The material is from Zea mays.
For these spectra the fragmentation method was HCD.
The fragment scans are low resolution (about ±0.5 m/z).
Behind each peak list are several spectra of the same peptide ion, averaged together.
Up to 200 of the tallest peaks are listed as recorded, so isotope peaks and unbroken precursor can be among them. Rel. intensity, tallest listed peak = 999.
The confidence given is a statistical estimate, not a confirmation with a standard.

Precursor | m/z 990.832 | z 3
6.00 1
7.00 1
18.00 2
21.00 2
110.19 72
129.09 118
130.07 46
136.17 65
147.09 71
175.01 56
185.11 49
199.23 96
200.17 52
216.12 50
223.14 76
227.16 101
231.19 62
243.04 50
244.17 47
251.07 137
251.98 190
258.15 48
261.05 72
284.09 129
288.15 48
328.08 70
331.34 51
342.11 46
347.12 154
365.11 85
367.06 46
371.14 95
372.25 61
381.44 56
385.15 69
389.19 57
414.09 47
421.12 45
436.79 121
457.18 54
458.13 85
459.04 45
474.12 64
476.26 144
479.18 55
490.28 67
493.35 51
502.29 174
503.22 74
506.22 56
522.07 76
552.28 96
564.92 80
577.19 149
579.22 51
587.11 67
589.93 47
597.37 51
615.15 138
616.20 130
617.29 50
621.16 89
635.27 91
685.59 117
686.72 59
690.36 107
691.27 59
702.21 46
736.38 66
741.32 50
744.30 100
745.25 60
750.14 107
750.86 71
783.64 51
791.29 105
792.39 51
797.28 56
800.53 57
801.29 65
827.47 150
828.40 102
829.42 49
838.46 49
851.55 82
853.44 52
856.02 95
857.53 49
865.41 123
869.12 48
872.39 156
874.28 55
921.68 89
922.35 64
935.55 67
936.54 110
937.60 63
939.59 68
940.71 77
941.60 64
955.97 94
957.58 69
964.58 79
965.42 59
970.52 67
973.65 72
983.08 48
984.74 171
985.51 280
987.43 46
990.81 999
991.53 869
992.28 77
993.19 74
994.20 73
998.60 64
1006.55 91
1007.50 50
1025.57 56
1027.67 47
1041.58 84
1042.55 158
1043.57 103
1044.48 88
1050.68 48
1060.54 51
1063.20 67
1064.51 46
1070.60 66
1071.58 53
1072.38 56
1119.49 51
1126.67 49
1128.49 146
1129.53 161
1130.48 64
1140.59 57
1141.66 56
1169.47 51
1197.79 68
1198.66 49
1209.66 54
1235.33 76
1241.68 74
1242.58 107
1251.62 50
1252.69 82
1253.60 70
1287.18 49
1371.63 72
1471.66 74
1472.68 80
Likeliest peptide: HNLHIEQ[Deamidated]LGPETETELSTLHLTSQNK (probable, 95%)
PTMs: deamidation on Q7
Molecular formula: C127H204N36O46
Interpreted peaks: b2 at 251.98; b4 at 502.29; parent-H2O^3 at 984.74; b3-H2O at 347.12; y7 at 827.47; y5 at 577.19; y10 at 1128.49; y4 at 476.26; b5 or b16^3 at 615.15; b15^2 at 865.41; y1-H2O at 129.09; y6 at 690.36; b13^2 at 750.14; y7 M+1 at 828.40; b6 at 744.30; y3-H2O at 371.14; b11^2 at 635.27; b3 at 365.11; y9 at 1041.58; y15^2 at 851.55; y10^2 at 564.92; y13 M+1 at 1472.68; y17^2 at 964.58; y22^2 at 1235.33; b4 M+1 at 503.22; y11 at 1241.68; y13 at 1471.66; y2 at 261.05; y1 at 147.09; b21^2 at 1197.79; y13^2 at 736.38; b6 M+1 at 745.25; y6 M+1 at 691.27; b10 at 1140.59; y3 at 389.19; b19^2 at 1072.38; b5-H2O at 597.37; b11-H2O at 1251.62